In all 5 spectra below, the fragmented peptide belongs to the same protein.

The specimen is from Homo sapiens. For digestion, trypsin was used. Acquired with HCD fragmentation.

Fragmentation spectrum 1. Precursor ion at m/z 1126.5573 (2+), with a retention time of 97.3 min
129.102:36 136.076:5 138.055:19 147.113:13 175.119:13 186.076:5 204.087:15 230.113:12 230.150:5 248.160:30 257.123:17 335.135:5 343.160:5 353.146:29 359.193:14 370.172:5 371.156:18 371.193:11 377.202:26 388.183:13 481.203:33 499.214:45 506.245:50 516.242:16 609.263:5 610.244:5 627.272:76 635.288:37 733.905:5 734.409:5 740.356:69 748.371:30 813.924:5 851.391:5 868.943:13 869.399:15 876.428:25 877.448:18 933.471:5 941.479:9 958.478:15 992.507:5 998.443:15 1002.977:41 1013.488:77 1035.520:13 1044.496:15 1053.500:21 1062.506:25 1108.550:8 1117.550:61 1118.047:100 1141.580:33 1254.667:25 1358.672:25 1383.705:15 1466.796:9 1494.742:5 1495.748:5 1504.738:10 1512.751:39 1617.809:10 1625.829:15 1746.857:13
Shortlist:
1. [Gln->pyro-Glu]-QASTQQIEELKHQLEEETK: 0.99
Annotation: 147.113 y1+ | 248.160 y2+ | 377.202 y3+ | 506.245 y4+ | 635.288 y5+ | 748.371 y6+ | 876.428 y7+ | 1013.488 y8+ | 1141.580 y9+ | 1254.667 y10+ | 1383.705 y11+ | 1512.751 y12+ | 1625.829 y13+ | 877.448 y14++ | 941.479 y15++ | 1035.520 y17++ | 371.156 b4+ | 499.214 b5+ | 627.272 b6+ | 740.356 b7+ | 869.399 b8+ | 998.443 b9+ | 1504.738 b13+ | 1617.809 b14+ | 1746.857 b15+ | 1002.977 b17++ | 1053.500 b18++ | 129.102 y1-H2O+ | 230.150 y2-H2O+ | 359.193 y3-H2O+ | 1494.742 y12-H2O+ | 868.943 y14-NH3++ | 353.146 b4-H2O+ | 481.203 b5-H2O+ | 609.263 b6-H2O+ | 610.244 b6-NH3+ | 851.391 b8-H2O+ | 1358.672 b12-H2O+ | 1044.496 b18-H2O++ | 343.160 a4+ | 1117.550 prec-H2O++ | 1118.047 prec-NH3++ | 230.113 internal-TQ | 257.123 internal-QQ | 371.193 internal-QIE | 388.183 internal-ASTQ | 1495.748 y12-H2O+ 13C

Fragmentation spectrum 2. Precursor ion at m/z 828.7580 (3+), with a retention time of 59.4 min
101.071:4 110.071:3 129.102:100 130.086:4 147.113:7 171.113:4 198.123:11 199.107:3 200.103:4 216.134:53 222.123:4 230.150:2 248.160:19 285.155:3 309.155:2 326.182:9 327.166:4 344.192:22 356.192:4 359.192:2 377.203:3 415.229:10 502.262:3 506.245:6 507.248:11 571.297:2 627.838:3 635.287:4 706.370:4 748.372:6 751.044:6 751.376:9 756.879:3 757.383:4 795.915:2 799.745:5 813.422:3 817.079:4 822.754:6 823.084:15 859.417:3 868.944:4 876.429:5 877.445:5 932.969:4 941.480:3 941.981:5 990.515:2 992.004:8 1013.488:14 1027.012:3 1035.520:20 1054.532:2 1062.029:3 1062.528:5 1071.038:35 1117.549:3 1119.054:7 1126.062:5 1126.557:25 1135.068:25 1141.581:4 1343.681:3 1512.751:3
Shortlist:
1. SKQASTQQIEELKHQLEEETK: 0.99
Annotation: 147.113 y1+ | 248.160 y2+ | 377.203 y3+ | 506.245 y4+ | 635.287 y5+ | 748.372 y6+ | 876.429 y7+ | 1013.488 y8+ | 507.248 y8++ | 1141.581 y9+ | 571.297 y9++ | 627.838 y10++ | 1512.751 y12+ | 756.879 y12++ | 813.422 y13++ | 877.445 y14++ | 941.480 y15++ | 992.004 y16++ | 1035.520 y17++ | 1071.038 y18++ | 1135.068 y19++ | 799.745 y20+++ | 216.134 b2+ | 344.192 b3+ | 415.229 b4+ | 502.262 b5+ | 859.417 b8+ | 1343.681 b12+ | 868.944 b15++ | 1054.532 b18++ | 1119.054 b19++ | 129.102 y1-H2O+ | 130.086 y1-NH3+ | 230.150 y2-H2O+ | 359.192 y3-H2O+ | 932.969 y15-NH3++ | 1027.012 y17-NH3++ | 1062.029 y18-H2O++ | 1062.528 y18-NH3++ | 1126.062 y19-H2O++ | 1126.557 y19-NH3++ | 198.123 b2-H2O+ | 199.107 b2-NH3+ | 326.182 b3-H2O+ | 327.166 b3-NH3+ | 795.915 b14-H2O++ | 822.754 prec-H2O+++ | 823.084 prec-NH3+++ | 200.103 internal-QA | 101.071 Q immonium | 110.071 H immonium | 757.383 y12++ 13C | 941.981 y15++ 13C

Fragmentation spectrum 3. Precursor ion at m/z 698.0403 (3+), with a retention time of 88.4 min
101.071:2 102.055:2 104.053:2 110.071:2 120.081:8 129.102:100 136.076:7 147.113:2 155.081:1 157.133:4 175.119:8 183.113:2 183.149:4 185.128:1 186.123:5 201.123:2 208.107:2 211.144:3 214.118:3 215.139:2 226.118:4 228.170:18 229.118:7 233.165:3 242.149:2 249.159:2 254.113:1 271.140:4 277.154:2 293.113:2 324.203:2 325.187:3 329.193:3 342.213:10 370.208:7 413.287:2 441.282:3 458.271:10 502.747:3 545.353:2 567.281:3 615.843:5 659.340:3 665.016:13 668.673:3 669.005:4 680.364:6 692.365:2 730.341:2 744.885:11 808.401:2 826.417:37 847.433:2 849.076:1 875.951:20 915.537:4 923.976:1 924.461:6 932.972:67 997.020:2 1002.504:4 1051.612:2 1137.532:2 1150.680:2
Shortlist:
1. VKNVYEESLDQLETLRR: 0.99
Annotation: 175.119 y1+ | 545.353 y4+ | 915.537 y7+ | 458.271 y7++ | 615.843 y10++ | 680.364 y11++ | 744.885 y12++ | 826.417 y13++ | 875.951 y14++ | 932.972 y15++ | 997.020 y16++ | 665.016 y16+++ | 228.170 b2+ | 342.213 b3+ | 441.282 b4+ | 924.461 y15-NH3++ | 211.144 b2-NH3+ | 324.203 b3-H2O+ | 325.187 b3-NH3+ | 413.287 a4+ | 692.365 prec-NH3+++ | 183.113 internal-SL-H2O | 186.123 internal-NV-CO | 201.123 internal-SL | 214.118 internal-NV | 215.139 internal-TL | 229.118 internal-LD | 242.149 internal-QL | 293.113 internal-YE | 101.071 Q immonium | 102.055 E immonium | 136.076 Y immonium

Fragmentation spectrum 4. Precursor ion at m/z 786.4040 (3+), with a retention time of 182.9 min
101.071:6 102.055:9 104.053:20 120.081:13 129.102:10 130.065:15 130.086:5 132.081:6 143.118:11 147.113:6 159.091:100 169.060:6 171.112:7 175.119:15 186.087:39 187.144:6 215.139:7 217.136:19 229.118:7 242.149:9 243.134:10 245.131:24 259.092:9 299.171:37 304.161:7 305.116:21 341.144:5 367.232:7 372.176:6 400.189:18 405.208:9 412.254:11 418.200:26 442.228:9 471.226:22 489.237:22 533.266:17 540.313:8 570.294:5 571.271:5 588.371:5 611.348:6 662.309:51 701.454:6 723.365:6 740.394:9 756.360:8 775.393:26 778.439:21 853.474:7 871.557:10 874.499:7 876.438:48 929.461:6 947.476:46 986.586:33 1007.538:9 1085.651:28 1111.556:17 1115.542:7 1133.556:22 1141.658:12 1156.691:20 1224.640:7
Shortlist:
1. ANLLQAEIEELWATLEQTER: 0.99
Annotation: 175.119 y1+ | 304.161 y2+ | 405.208 y3+ | 533.266 y4+ | 662.309 y5+ | 775.393 y6+ | 876.438 y7+ | 947.476 y8+ | 1133.556 y9+ | 186.087 b2+ | 299.171 b3+ | 412.254 b4+ | 540.313 b5+ | 611.348 b6+ | 740.394 b7+ | 853.474 b8+ | 1111.556 b10+ | 1224.640 b11+ | 929.461 y8-H2O+ | 1115.542 y9-H2O+ | 169.060 b2-NH3+ | 723.365 b7-NH3+ | 187.144 internal-TL-CO | 215.139 internal-TL | 242.149 internal-LQ | 243.134 internal-EI | 259.092 internal-EE | 372.176 internal-EIE | 442.228 internal-LQAE | 101.071 Q immonium | 102.055 E immonium | 159.091 W immonium

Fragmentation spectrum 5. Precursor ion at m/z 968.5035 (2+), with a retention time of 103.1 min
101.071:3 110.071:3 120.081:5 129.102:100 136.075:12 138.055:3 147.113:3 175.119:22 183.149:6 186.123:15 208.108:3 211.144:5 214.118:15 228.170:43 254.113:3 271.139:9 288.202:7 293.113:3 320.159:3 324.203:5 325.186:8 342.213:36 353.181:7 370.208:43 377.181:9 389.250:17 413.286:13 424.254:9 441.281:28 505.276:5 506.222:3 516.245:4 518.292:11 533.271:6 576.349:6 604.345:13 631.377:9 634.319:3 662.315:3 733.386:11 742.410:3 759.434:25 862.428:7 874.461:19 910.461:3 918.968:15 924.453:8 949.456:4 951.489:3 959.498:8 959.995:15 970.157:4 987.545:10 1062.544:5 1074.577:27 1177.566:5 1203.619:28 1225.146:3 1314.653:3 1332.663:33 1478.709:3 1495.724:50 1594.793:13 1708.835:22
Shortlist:
1. VKNVYEESLDQLETLR: 0.99
Annotation: 175.119 y1+ | 288.202 y2+ | 389.250 y3+ | 518.292 y4+ | 631.377 y5+ | 759.434 y6+ | 874.461 y7+ | 987.545 y8+ | 1074.577 y9+ | 1203.619 y10+ | 1332.663 y11+ | 1495.724 y12+ | 1594.793 y13+ | 1708.835 y14+ | 918.968 y15++ | 228.170 b2+ | 342.213 b3+ | 441.281 b4+ | 604.345 b5+ | 733.386 b6+ | 862.428 b7+ | 949.456 b8+ | 1062.544 b9+ | 1177.566 b10+ | 742.410 y6-NH3+ | 1314.653 y11-H2O+ | 1478.709 y12-NH3+ | 910.461 y15-NH3++ | 211.144 b2-NH3+ | 324.203 b3-H2O+ | 325.186 b3-NH3+ | 424.254 b4-NH3+ | 413.286 a4+ | 576.349 a5+ | 959.498 prec-H2O++ | 959.995 prec-NH3++ | 186.123 internal-NV-CO | 214.118 internal-NV | 293.113 internal-YE | 377.181 internal-NVY | 505.276 internal-KNVY | 506.222 internal-NVYE | 101.071 Q immonium | 136.075 Y immonium

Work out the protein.
Myosin-8 (MYH8, P13535).